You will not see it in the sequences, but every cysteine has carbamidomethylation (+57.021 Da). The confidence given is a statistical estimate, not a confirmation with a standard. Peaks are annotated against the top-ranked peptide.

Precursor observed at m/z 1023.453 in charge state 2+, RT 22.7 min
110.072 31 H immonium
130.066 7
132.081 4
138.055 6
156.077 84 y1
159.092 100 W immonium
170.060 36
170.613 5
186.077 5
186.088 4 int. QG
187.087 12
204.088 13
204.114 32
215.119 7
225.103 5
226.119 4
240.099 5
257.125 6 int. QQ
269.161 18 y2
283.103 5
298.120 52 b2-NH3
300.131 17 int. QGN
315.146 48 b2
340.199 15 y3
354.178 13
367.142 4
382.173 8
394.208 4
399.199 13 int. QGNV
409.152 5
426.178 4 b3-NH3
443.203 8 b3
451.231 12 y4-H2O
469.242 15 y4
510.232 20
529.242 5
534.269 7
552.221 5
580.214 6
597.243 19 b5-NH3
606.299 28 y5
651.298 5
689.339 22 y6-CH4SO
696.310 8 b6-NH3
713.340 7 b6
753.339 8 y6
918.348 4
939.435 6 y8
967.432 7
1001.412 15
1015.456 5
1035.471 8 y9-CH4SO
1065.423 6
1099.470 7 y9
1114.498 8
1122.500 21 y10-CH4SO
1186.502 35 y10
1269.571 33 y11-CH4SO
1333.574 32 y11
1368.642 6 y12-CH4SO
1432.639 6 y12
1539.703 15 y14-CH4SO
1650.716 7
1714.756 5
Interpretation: WQQGNVFSCSVM[Oxidation]HEALH 0.99
Calculated mass: 2044.8884 Da
Explained intensity: 71%
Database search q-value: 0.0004
Termini: one end was not made by the enzyme

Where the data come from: Derived from Homo sapiens. Recorded for this sample: material: sputum. The protease here was trypsin. Acquisition was done on Q Exactive HF.